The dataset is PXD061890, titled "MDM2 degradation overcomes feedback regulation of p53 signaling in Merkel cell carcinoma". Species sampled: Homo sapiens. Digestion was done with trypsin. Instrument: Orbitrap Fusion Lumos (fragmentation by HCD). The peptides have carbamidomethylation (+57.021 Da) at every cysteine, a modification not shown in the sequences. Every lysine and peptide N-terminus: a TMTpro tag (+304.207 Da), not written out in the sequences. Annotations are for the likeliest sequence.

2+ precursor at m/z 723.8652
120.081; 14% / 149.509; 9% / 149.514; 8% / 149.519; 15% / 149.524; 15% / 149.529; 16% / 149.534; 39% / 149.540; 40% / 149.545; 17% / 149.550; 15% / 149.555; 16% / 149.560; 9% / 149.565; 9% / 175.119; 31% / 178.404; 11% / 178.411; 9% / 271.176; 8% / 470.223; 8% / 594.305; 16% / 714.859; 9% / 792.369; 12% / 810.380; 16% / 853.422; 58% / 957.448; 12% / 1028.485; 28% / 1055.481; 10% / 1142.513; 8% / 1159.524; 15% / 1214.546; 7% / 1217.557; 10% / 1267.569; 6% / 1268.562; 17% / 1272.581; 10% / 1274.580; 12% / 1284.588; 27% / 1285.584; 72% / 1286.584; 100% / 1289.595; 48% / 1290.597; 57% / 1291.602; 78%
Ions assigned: 175.119 (y1); 853.422 (y7); 1055.481 (y9); 594.305 (b3); 810.380 (b5); 957.448 (b6); 1028.485 (b7); 1159.524 (b8); 271.176 (y2-NH3); 792.369 (b5-H2O); 714.859 (p-H2O^2); 120.081 (Imm-F)
Assignment: SSDESFAMIR
Estimated probability: 99%
PTMs: only the fixed ones; Chemical formula: C55[13C]7H100N14[15N]2O21S; Calculated monoisotopic mass: 1445.7145 Da; Precursor error: +0.9 ppm; Share of listed intensity explained: 25%; Cleavages seen: 7 of 9; Termini: one end was not made by the enzyme; Residues the ladder does not order: S2-D3, E4-S5